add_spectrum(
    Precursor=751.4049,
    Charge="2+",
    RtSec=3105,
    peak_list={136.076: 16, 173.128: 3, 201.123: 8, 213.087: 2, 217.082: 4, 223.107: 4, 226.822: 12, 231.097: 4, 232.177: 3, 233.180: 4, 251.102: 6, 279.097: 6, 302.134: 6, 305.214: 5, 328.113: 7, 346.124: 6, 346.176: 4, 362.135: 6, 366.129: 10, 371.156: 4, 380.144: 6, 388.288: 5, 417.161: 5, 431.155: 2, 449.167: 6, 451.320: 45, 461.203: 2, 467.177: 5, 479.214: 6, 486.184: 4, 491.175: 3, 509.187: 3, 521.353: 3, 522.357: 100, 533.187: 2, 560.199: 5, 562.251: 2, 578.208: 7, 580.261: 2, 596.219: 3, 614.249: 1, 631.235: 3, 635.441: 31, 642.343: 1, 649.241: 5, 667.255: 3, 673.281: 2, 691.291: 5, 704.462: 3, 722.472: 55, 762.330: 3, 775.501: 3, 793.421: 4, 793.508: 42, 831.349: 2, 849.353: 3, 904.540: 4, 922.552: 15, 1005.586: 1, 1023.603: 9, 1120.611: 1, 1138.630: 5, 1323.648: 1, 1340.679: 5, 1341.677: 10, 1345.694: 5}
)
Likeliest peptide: LSYDTEASIAK[TMTpro]
Confidence in the match: near certain
Modified residues: a TMTpro tag on K11; Molecular formula: C60[13C]7H109N13[15N]2O23; Calculated mass: 1500.7996 Da; Mass error: -2.9 ppm; Precursor neutral mass: 1500.795 Da; Order taken from the database: L1-S2
Assignments:
* 136.076 = imm(Y)
* 173.128 = a2
* 201.123 = b2
* 213.087 = internal TE-H2O
* 217.082 = internal DT
* 223.107 = internal SY-CO
* 231.097 = internal TE
* 251.102 = internal SY
* 279.097 = internal YD
* 302.134 = internal TEA
* 305.214 = whole tag
* 328.113 = internal DTE-H2O
* 346.124 = internal DTE
* 346.176 = b3-H2O
* 362.135 = internal YDT-H2O
* 366.129 = internal SYD
* 380.144 = internal YDT
* 417.161 = internal DTEA
* 451.320 = y1
* 461.203 = b4-H2O
* 467.177 = internal SYDT
* 479.214 = b4
* 509.187 = internal YDTE
* 522.357 = y2
* 562.251 = b5-H2O
* 580.261 = b5
* 635.441 = y3
* 642.343 = y9-H2O(2+)
* 691.291 = b6-H2O
* 704.462 = y4-H2O
* 722.472 = y4
* 762.330 = b7-H2O
* 775.501 = y5-H2O
* 793.508 = y5
* 904.540 = y6-H2O
* 922.552 = y6
* 1005.586 = y7-H2O
* 1023.603 = y7
* 1120.611 = y8-H2O
* 1138.630 = y8

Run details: Proteins were subjected to digestion with trypsin. The instrument in this experiment was Orbitrap Fusion Lumos.